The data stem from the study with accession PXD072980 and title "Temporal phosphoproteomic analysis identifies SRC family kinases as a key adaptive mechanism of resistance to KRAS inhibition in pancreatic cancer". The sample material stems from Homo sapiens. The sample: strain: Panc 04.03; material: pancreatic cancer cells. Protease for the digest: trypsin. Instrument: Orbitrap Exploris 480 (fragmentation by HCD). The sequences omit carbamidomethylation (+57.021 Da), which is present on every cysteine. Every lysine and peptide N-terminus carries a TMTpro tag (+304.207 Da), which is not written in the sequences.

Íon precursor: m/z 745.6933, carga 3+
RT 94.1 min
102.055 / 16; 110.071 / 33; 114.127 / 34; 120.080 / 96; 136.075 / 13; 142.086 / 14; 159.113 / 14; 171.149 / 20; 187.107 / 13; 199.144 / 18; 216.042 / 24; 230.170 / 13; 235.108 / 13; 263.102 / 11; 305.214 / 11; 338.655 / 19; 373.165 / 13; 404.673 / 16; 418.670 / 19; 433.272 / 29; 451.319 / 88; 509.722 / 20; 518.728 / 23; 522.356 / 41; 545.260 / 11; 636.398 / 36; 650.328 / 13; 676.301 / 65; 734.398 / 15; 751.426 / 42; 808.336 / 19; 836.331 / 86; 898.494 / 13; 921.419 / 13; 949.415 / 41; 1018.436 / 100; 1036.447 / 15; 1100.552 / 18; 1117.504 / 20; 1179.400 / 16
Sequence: GAY(+79.97)CLSVSDFDNAK
P(correct): 0.99
Alternative assignments: none in contention
Modified residues: phosphorylation on Y3
Cleavages seen: 11 of 13
From protein: Proto-oncogene tyrosine-protein kinase Src (SRC, P12931)
Residues: 185-198
Protein's organism: Homo sapiens
Precursor neutral mass: 2234.058 Da
Fragment matches: 451.319 (y(1)) | 522.356 (y(2)) | 636.398 (y(3)) | 751.426 (y(4)) | 898.494 (y(5)) | 1100.552 (y(7)) | 433.272 (b(2)) | 676.301 (b(3)) | 836.331 (b(4)) | 949.415 (b(5)) | 1036.447 (b(6)) | 734.398 (y(4)-NH3) | 1018.436 (b(6)-H2O) | 1117.504 (b(7)-H2O) | 808.336 (a(4)) | 921.419 (a(5)) | 159.113 (int. SV-CO) | 187.107 (int. SV) | 235.108 (int. DF-CO) | 263.102 (int. DF) | 120.080 (imm. F) | 136.075 (imm. Y) | 216.042 (imm. Y(ph)) | 305.214 (cleaved tag)